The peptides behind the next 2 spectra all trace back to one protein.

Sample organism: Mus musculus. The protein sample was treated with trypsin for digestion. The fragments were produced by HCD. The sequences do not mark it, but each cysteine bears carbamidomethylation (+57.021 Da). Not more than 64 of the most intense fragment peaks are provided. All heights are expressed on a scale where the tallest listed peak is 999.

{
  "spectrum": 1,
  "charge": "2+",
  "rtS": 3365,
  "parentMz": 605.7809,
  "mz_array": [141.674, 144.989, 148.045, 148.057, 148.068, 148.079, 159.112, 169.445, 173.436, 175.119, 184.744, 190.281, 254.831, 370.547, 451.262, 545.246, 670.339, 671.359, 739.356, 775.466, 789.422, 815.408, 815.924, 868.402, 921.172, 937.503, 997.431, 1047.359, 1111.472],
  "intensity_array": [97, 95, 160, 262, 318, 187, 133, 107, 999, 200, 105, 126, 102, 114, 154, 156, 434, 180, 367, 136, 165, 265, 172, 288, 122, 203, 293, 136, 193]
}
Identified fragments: 175.119 -> y1 | 451.262 -> y3 | 739.356 -> y5 | 868.402 -> y6 | 997.431 -> y7 | 1111.472 -> y8
Ranking:
1. VNEECQYLR (confidence 0.99)

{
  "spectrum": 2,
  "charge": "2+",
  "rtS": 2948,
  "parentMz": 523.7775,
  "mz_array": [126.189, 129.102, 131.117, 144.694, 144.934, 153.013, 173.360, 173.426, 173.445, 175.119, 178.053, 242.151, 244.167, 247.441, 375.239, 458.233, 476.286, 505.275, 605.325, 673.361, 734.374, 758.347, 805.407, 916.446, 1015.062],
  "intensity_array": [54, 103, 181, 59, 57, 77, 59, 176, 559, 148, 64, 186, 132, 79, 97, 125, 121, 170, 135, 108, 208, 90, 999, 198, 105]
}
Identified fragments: 175.119 -> y1 | 375.239 -> y3 | 476.286 -> y4 | 605.325 -> y5 | 734.374 -> y6 | 805.407 -> y7 | 242.151 -> b2 | 916.446 -> y8-NH3 | 458.233 -> y8-H2O^2
Ranking:
1. LQAEETSLR (confidence 0.99)

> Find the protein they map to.
Ninein-like protein (Ninl, Q6ZQ12).

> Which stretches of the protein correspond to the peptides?
LQAEETSLR (478-486), VNEECQYLR (1213-1221).

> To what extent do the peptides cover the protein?
Residues covered: 18; residues in the protein: 1394; coverage: 1%.